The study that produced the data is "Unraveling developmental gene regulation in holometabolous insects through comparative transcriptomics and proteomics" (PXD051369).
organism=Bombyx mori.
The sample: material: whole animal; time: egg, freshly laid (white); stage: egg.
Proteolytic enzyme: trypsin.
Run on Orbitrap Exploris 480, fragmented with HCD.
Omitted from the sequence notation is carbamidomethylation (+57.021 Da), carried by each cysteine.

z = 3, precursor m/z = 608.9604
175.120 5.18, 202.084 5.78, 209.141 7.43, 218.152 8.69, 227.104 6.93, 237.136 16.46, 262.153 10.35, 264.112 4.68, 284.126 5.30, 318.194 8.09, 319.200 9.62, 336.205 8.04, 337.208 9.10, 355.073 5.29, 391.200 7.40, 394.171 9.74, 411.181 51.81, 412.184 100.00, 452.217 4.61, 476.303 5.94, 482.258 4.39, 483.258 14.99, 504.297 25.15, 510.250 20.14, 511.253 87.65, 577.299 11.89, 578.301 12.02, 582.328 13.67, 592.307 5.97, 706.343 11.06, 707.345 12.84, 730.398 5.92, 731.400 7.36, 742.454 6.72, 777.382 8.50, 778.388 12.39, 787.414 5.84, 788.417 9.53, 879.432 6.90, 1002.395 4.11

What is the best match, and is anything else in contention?
RYALPEGCTAESVESR
How sure: 99%

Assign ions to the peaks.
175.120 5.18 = y1, 202.084 5.78 = ?, 209.141 7.43 = ?, 218.152 8.69 = ?, 227.104 6.93 = ?, 237.136 16.46 = ?, 262.153 10.35 = y2, 264.112 4.68 = ?, 284.126 5.30 = ?, 318.194 8.09 = ?, 319.200 9.62 = ?, 336.205 8.04 = ?, 337.208 9.10 = ?, 355.073 5.29 = ?, 391.200 7.40 = y3, 394.171 9.74 = ?, 411.181 51.81 = ?, 412.184 100.00 = ?, 452.217 4.61 = ?, 476.303 5.94 = a4, 482.258 4.39 = ?, 483.258 14.99 = ?, 504.297 25.15 = b4, 510.250 20.14 = ?, 511.253 87.65 = ?, 577.299 11.89 = y5, 578.301 12.02 = ?, 582.328 13.67 = ?, 592.307 5.97 = ?, 706.343 11.06 = y6, 707.345 12.84 = ?, 730.398 5.92 = b6, 731.400 7.36 = ?, 742.454 6.72 = ?, 777.382 8.50 = y7, 778.388 12.39 = ?, 787.414 5.84 = b7, 788.417 9.53 = ?, 879.432 6.90 = ?, 1002.395 4.11 = ?